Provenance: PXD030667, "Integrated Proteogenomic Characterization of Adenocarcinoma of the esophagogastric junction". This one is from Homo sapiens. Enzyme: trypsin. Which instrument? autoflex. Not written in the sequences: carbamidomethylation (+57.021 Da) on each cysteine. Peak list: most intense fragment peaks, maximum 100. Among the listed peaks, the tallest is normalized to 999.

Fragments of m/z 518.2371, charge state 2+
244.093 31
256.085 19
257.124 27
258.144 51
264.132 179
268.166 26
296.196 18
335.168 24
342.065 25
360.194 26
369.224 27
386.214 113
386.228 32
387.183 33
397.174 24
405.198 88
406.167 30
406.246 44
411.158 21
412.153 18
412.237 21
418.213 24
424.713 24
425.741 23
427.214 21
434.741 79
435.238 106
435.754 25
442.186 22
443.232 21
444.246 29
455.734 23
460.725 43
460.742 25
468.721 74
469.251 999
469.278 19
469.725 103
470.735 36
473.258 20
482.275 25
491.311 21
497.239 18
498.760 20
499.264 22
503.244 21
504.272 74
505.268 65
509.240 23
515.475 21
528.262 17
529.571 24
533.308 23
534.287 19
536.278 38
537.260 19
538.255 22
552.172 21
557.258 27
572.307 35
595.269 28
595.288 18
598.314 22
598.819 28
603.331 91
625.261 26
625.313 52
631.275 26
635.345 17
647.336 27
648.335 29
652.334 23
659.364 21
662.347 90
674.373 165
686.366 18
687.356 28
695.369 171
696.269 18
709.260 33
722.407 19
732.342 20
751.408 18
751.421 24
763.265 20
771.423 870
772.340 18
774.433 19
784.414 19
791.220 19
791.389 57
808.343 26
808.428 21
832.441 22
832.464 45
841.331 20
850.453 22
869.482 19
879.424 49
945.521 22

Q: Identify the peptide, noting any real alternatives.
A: S(ph)PPAVVEEK, firm, 99%

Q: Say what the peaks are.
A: y2-18 258.14; b3-98 264.13; PAV internal 268.17; b4-98 335.17; y7(2+) 386.21; y3-18 387.18; y3 405.20; y8-18(2+) 425.74; y8(2+) 434.74; precursor-98(2+) 469.25; y4 504.27; precursor-18(2+) 509.24; b6-98 533.31; y5 603.33; b6 631.28; b7-98 662.35; y6 674.37; y7 771.42; b8-98 791.39; y8-18 850.45

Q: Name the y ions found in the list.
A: y3, y4, y5, y6, y7 and y8.

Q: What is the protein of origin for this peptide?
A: Zinc finger protein 618 (ZNF618, Q5T7W0), residues 429 to 437.